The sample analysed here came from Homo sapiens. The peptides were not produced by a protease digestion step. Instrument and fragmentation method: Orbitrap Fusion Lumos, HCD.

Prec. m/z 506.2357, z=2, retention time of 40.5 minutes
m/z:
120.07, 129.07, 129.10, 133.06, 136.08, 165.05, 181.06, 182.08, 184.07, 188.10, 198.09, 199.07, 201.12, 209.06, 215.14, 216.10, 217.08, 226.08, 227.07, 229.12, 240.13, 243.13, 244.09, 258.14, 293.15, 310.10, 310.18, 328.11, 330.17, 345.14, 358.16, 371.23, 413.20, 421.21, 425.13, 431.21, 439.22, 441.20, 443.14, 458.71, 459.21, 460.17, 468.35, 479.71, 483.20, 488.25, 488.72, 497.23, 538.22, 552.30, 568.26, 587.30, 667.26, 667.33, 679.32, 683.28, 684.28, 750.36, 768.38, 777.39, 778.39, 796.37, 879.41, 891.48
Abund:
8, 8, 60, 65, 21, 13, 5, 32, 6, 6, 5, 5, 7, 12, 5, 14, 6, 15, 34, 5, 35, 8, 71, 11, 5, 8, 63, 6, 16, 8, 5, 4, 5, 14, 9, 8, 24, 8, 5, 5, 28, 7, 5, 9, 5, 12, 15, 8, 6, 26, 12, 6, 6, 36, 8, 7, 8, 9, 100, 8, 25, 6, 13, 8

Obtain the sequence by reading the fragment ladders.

The precursor at m/z 506.2357 with charge 2+ has a neutral mass of 1010.457 Da.

Start at 19.018 (water plus a proton) and follow the y series from the C-terminus:
y1 182.08: +163.06 = Y
y2 310.18: +128.10 = K
y3 439.22: +129.04 = E
y4 552.30: +113.08 = L/I
y5 667.33: +115.03 = D
y6 768.38: +101.05 = T
Final y -> MH+: 243.08 = a gap consistent with D + Q, or E + N, or G + W

From the N-terminus, the b series, with one proton (1.007) as its origin:
b2 244.09: +243.08 = a gap consistent with D + Q, or E + N, or G + W
b3 345.14: +101.05 = T
b4 460.17: +115.03 = D

So far the sequence reads <gap 243.08>TDLEKY, with masses in place of the unread parts. Any L could be I.

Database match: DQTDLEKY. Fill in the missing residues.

- DQ: calculated 243.086, observed 243.08
Its calculated mass is 1010.456 Da, and the precursor gives 1010.457.

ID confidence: 0.99
Peak labels: y6 768.38, b2 244.09, y2 310.18, y5 667.33, internal EK-H2O 240.13, b2-NH3 227.07, y1 182.08, internal TDLE 459.21, y4 552.30, y3 439.22, imm. Y 136.08, internal TDL 330.17, b2-H2O 226.08, a2 216.10, y3-H2O 421.21, y7-NH3 879.41, internal EK 258.14, y6-H2O 750.36, internal LE 243.13, b3 345.14, b6-H2O 684.28, p-H2O²⁺ 497.23, b4 460.17, internal DL-CO 201.12, b3-NH3 328.11, internal TD 217.08, y2-NH3 293.15, internal DLE 358.16, internal DL 229.12, b4-NH3 443.14, internal TD-H2O 199.07, internal LE-CO 215.14, internal LEK 371.23